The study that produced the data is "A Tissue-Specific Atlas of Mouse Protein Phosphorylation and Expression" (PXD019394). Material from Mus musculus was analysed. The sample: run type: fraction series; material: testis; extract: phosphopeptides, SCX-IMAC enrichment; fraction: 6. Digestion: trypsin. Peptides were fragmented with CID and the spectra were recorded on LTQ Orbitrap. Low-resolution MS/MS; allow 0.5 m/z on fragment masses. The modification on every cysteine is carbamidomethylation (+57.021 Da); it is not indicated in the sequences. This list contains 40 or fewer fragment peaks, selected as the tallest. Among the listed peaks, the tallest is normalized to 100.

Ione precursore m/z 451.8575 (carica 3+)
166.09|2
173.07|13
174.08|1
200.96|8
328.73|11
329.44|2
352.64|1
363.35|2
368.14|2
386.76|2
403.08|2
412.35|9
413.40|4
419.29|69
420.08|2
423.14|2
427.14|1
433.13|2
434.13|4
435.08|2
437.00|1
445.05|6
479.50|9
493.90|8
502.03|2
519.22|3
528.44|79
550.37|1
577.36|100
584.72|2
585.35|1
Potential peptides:
- SLS[+79.9663]YS[+79.9663]PVERR (high, 90%)
Mods: phosphorylation on S3 and phosphorylation on S5; Formula: C51H86N16O23P2; Precursor error: -1.5 ppm; Share of listed intensity explained: 88%; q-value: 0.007; Species: Mus musculus; Residues the ladder does not order: S1-L2, P6-R10
What each peak is: 173.07 [a2]; 200.96 [b2]; 328.73 [y5++]; 363.35 [y6-H3PO4++]; 368.14 [b3]; 412.35 [y6++]; 419.29 [precursor-H3PO4+++]; 433.13 [b4-H3PO4]; 445.05 [y7-H3PO4++]; 493.90 [y7++]; 528.44 [y8-H3PO4++]; 577.36 [y8++]